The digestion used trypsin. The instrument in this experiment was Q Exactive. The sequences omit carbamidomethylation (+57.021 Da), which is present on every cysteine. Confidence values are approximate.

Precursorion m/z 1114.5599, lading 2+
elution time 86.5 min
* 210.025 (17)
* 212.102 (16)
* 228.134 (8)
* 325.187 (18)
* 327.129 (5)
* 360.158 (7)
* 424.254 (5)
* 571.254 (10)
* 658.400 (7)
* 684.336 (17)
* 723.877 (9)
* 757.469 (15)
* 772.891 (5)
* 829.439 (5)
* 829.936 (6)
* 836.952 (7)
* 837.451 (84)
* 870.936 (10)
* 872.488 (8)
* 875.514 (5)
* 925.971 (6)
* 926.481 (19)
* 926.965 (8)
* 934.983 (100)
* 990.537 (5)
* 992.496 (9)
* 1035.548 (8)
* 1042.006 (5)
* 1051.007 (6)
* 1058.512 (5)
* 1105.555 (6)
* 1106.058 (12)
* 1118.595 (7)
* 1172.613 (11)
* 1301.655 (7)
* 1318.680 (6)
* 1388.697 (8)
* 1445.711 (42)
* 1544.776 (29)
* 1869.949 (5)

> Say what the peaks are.
y17^2+ 934.98, y13 1445.71, y14 1544.78, int PNI 325.19, b6 684.34, int PN 212.10, y7 757.47, precursor-NH3^2+ 1106.06, y10 1172.61, b5 571.25, y18^2+ 992.50, y9 1035.55, int NI 228.13, y8 872.49, y12 1388.70, y11 1301.66, b3 360.16, y6 658.40, y15^2+ M+1 829.94, precursor-H2O^2+ 1105.56, y17-H2O^2+ 925.97, y15^2+ 829.44, int PNIV 424.25, y14^2+ 772.89, int DPN 327.13

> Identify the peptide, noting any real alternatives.
1. IMDPNIVGSEHYDVARGVQK, probability 99%